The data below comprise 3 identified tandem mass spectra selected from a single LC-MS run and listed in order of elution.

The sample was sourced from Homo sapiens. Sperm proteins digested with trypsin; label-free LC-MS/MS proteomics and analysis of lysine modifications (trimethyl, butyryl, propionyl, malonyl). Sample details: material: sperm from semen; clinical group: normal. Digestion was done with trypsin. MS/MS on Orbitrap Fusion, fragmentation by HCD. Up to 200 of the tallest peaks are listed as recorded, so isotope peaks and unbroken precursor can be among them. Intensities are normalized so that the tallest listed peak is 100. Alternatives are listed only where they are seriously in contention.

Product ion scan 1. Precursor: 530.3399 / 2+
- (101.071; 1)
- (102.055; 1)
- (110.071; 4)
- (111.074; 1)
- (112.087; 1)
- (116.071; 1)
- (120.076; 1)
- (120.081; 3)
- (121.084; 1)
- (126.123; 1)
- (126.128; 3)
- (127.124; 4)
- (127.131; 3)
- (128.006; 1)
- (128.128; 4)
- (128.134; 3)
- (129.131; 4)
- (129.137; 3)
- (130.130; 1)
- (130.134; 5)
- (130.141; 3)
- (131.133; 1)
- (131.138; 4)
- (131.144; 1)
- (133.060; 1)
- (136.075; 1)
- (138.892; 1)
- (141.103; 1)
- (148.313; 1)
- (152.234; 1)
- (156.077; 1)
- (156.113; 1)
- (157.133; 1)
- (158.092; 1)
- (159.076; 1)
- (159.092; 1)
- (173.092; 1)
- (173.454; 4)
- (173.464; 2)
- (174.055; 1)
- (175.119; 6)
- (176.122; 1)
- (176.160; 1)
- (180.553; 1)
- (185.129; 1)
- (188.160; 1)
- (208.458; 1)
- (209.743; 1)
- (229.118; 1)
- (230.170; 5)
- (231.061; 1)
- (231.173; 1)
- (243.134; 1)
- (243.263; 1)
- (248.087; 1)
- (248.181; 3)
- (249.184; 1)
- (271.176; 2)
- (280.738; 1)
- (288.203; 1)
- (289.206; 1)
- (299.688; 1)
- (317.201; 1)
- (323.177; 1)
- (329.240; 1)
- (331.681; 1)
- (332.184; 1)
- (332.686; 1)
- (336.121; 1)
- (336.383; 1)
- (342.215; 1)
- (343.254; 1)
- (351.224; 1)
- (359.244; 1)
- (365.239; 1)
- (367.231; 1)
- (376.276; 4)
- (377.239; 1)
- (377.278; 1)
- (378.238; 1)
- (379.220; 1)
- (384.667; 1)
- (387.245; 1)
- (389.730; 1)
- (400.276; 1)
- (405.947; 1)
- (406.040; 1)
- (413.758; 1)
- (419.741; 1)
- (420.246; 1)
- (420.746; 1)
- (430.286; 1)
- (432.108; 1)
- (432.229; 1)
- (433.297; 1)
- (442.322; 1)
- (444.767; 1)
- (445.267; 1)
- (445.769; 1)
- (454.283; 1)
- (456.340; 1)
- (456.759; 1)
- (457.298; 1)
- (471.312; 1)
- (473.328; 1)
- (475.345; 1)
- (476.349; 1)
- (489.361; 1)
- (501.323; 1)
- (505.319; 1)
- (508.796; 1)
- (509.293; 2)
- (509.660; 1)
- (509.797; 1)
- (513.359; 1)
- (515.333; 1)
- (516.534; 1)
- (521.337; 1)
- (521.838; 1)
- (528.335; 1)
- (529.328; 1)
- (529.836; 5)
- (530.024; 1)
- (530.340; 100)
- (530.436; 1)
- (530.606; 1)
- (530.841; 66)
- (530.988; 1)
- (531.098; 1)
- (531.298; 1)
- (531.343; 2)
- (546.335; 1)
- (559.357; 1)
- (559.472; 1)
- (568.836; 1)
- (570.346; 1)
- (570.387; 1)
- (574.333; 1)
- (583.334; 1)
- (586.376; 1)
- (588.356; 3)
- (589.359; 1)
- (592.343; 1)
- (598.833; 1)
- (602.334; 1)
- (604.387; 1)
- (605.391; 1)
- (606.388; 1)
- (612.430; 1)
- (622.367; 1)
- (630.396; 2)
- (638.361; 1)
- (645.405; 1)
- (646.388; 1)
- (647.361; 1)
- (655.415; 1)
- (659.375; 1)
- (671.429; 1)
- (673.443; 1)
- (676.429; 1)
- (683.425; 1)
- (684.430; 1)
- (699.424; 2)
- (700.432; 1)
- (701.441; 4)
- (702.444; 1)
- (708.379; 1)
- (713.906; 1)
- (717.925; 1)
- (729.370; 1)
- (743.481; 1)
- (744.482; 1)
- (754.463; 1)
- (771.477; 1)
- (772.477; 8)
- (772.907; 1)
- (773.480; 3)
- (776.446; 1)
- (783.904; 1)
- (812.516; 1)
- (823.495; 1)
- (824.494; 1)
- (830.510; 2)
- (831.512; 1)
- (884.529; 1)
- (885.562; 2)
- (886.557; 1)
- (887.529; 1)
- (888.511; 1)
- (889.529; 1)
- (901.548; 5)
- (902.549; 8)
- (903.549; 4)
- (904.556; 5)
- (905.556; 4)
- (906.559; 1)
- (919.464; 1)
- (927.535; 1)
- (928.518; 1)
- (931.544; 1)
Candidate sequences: {"[+229.1629]-SLASLALR": 0.99}
Annotation: immonium R-17 at 112.09, reporter ion at 126.12, reporter ion at 126.13, reporter ion at 127.12, reporter ion at 127.13, reporter ion at 128.13, reporter ion at 128.13, reporter ion at 129.13, reporter ion at 129.14, reporter ion at 130.13, reporter ion at 130.13, reporter ion at 130.14, reporter ion at 131.13, reporter ion at 131.14, reporter ion at 131.14, y1-17 at 158.09, y1 at 175.12, y1+i at 176.12, whole tag at 230.17, whole tag+i at 231.17, y2-17 at 271.18, y2 at 288.20, a1 at 289.21, b1 at 317.20, y3-17 at 342.22, y3 at 359.24, b2 at 430.29, a3 at 473.33, b3 at 501.32, prec-18^2 at 521.34, prec-18^2+i at 521.84, prec^2 at 530.34, prec^2+i at 530.84, y5 at 559.36, b4-18 at 570.35, b4 at 588.36, b4+i at 589.36, y6 at 630.40, a5 at 673.44, b5-18 at 683.43, b5-18+i at 684.43, b5 at 701.44, b5+i at 702.44, y7 at 743.48, a6 at 744.48, b6-18 at 754.46, b6 at 772.48, b6+i at 773.48, b7 at 885.56

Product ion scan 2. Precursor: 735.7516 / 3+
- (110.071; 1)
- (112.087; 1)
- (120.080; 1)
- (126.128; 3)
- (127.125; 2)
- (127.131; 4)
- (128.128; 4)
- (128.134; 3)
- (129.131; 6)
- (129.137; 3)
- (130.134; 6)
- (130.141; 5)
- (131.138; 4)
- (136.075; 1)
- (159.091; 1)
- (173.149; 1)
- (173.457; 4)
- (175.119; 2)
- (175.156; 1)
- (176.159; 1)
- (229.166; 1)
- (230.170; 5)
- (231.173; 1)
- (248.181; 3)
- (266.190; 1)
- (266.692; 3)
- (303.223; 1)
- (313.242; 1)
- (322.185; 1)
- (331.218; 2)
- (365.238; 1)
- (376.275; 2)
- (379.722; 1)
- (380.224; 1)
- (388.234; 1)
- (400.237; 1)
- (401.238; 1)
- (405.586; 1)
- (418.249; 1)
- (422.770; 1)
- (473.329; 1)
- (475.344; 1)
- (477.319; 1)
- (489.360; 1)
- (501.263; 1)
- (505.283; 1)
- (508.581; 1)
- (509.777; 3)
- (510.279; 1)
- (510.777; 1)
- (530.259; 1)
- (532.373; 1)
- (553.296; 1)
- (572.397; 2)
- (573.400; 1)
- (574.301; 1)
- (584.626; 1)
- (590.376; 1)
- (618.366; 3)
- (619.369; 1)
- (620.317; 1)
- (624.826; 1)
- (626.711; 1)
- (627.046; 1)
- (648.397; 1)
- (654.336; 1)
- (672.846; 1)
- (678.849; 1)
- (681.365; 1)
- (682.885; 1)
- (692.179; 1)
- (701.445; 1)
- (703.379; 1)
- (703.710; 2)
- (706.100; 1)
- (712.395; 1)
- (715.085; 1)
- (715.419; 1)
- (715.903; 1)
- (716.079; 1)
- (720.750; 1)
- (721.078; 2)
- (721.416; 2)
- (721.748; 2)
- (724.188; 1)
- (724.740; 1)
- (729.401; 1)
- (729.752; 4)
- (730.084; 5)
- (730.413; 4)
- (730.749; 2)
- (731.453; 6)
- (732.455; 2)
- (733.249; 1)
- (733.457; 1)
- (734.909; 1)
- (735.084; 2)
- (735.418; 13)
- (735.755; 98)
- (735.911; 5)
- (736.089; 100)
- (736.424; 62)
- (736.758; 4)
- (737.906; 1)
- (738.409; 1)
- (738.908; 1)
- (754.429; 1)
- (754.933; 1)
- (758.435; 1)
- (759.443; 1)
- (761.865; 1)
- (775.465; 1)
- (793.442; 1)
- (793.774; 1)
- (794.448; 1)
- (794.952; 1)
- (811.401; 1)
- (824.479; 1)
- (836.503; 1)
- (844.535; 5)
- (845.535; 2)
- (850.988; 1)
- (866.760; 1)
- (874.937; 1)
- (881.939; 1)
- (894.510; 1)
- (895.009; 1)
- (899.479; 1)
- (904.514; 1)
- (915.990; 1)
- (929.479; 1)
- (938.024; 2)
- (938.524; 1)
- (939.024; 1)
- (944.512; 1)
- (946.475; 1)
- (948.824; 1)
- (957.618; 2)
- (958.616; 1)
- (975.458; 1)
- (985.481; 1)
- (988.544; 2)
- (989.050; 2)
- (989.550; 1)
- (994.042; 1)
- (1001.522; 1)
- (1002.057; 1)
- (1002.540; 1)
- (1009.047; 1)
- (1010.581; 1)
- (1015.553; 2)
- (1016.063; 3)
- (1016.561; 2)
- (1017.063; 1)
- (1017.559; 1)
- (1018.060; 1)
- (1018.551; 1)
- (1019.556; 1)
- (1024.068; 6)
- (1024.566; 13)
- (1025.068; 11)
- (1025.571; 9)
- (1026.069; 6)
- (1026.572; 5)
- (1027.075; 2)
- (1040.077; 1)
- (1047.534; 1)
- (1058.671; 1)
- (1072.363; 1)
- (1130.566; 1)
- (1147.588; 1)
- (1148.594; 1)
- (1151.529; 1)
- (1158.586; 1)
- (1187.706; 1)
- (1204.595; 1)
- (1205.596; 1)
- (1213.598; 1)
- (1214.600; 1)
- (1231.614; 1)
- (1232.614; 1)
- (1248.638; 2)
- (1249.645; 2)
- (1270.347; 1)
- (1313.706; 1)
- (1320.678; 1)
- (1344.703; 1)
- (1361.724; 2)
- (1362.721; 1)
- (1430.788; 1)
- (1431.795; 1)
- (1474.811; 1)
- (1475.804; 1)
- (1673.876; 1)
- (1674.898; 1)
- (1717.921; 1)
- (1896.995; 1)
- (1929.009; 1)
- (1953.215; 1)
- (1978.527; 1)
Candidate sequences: {"[+229.1629]-TSSLLILTENENEK[+229.1629]R": 0.99}
Annotation: immonium R-17 at 112.09, reporter ion at 126.13, reporter ion at 127.13, reporter ion at 127.13, reporter ion at 128.13, reporter ion at 128.13, reporter ion at 129.13, reporter ion at 129.14, reporter ion at 130.13, reporter ion at 130.14, reporter ion at 131.14, y1 at 175.12, whole tag at 230.17, whole tag+i at 231.17, y2^2 at 266.69, a1 at 303.22, b1 at 331.22, y4-17^2 at 379.72, y4-17^2+i at 380.22, y4^2 at 388.23, b2-18 at 400.24, internal-SSLL at 401.24, b2 at 418.25, y6-17^2 at 501.26, b3 at 505.28, y6^2 at 509.78, y6^2+i at 510.28, y6^2+2i at 510.78, y2 at 532.37, y7^2 at 574.30, b4 at 618.37, b4+i at 619.37, y8^2 at 624.83, y9-17^2 at 672.85, y9^2 at 681.37, y10-17^2 at 729.40, prec-18^3 at 729.75, prec-17^3 at 730.08, prec-17^3+i at 730.41, prec-17^3+2i at 730.75, b5 at 731.45, b5+i at 732.46, b5+2i at 733.46, prec^3 at 735.76, prec^3+i at 736.09, prec^3+2i at 736.42, prec^3+3i at 736.76, y10^2 at 737.91, y10^2+i at 738.41, y10^2+2i at 738.91, y4-17 at 758.44, y4-17+i at 759.44, y4 at 775.47, y11^2 at 794.45, y11^2+i at 794.95, b6 at 844.54, b6+i at 845.54, y12^2 at 850.99, y13^2 at 894.51, y13^2+i at 895.01, y5 at 904.51, y14^2 at 938.02, y14^2+i at 938.52, y14^2+2i at 939.02, b7 at 957.62, b7+i at 958.62, y6-17 at 1001.52, b14^2 at 1016.06, b14^2+i at 1016.56, b14^2+2i at 1017.06, b14^2+3i at 1017.56, y6 at 1018.55, y6+i at 1019.56, b8 at 1058.67, y7-17 at 1130.57, y7 at 1147.59, y7+i at 1148.59, b9 at 1187.71, y8-17 at 1231.61, y8-17+i at 1232.61, y8 at 1248.64, y8+i at 1249.65, y9-17 at 1344.70, y9 at 1361.72, y9+i at 1362.72, b11 at 1430.79, b11+i at 1431.80, y10 at 1474.81, y10+i at 1475.80, b13 at 1673.88

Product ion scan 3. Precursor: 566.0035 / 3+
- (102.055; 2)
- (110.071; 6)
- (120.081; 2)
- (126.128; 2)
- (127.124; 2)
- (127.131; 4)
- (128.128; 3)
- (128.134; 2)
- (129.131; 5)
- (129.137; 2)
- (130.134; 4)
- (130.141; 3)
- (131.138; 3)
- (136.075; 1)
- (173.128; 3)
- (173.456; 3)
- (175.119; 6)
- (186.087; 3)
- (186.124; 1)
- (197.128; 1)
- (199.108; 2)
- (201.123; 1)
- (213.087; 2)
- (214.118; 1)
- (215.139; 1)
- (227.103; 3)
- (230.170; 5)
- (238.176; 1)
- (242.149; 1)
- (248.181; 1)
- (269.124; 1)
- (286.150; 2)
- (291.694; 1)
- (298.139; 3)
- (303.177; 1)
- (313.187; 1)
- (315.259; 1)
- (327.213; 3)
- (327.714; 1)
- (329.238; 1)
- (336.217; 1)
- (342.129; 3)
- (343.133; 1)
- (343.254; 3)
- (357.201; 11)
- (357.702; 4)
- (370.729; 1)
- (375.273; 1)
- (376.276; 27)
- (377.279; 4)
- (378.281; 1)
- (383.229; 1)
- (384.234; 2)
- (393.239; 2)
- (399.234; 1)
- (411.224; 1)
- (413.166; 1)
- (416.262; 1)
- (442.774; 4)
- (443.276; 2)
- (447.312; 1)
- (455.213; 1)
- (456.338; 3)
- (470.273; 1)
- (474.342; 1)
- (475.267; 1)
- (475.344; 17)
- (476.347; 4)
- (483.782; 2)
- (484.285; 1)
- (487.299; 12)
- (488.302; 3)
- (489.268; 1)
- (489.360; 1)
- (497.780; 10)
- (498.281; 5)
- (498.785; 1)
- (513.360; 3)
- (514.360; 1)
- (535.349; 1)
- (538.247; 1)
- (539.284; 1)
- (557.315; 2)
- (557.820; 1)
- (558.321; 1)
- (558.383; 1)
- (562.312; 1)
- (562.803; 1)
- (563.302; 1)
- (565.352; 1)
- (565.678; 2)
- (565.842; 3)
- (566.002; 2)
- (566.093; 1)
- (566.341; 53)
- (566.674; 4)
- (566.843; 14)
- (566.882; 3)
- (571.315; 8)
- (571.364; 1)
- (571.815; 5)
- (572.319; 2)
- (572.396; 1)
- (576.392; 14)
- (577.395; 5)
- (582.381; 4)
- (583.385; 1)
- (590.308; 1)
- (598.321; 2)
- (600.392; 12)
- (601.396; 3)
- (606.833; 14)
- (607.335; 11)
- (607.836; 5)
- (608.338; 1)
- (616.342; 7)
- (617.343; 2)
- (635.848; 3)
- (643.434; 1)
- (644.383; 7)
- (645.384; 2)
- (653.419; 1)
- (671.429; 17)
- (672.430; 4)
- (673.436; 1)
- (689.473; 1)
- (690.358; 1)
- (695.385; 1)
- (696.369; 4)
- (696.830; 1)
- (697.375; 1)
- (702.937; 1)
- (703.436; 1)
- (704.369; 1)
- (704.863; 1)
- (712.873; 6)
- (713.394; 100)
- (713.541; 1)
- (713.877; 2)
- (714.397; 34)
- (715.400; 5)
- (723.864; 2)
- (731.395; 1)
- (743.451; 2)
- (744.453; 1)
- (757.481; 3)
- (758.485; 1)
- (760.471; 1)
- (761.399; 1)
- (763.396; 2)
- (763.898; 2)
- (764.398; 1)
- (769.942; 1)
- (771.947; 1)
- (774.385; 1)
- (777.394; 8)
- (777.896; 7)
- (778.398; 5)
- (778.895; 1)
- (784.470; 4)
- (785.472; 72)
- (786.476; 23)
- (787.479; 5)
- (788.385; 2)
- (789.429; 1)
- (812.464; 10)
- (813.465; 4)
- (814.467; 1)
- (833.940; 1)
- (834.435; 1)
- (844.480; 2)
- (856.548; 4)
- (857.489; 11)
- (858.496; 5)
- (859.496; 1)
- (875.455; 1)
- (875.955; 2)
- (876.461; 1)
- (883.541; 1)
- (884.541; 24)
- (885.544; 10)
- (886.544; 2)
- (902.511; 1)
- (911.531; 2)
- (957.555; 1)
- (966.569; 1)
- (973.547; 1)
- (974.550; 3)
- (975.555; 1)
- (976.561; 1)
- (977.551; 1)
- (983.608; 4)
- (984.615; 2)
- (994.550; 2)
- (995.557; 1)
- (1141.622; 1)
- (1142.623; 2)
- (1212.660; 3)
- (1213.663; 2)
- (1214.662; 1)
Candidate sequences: {"[+229.1629]-LLGSANVVPEALQR": 0.99}
Annotation: immonium E at 102.06, reporter ion at 126.13, reporter ion at 127.12, reporter ion at 127.13, reporter ion at 128.13, reporter ion at 128.13, reporter ion at 129.13, reporter ion at 129.14, reporter ion at 130.13, reporter ion at 130.14, reporter ion at 131.14, y1 at 175.12, internal-AN at 186.09, internal-NV-28 at 186.12, internal-VP at 197.13, internal-PE-28 at 199.11, internal-NV at 214.12, internal-PE at 227.10, whole tag at 230.17, internal-LQ at 242.15, y2-17 at 286.15, internal-PEA at 298.14, y2 at 303.18, internal-NVV at 313.19, a1 at 315.26, b1 at 343.25, y6^2 at 357.20, y6^2+i at 357.70, y3-17 at 399.23, internal-PEAL at 411.22, y3 at 416.26, b2 at 456.34, y4-17 at 470.27, y4 at 487.30, y4+i at 488.30, b3 at 513.36, b3+i at 514.36, internal-PEALQ at 539.28, prec^3 at 566.00, a4 at 572.40, b4-18 at 582.38, b4-18+i at 583.39, b4 at 600.39, b4+i at 601.40, y5 at 616.34, y5+i at 617.34, a5 at 643.43, b5-18 at 653.42, b5 at 671.43, b5+i at 672.43, b5+2i at 673.44, y6-18 at 695.39, y6-17 at 696.37, y6-17+i at 697.38, y6 at 713.39, y6+i at 714.40, y6+2i at 715.40, a6 at 757.48, a6+i at 758.49, b6 at 785.47, b6+i at 786.48, b6+2i at 787.48, y7 at 812.46, y7+i at 813.47, y7+2i at 814.47, a7 at 856.55, b7 at 884.54, b7+i at 885.54, b7+2i at 886.54, y8 at 911.53, b8 at 983.61, b8+i at 984.62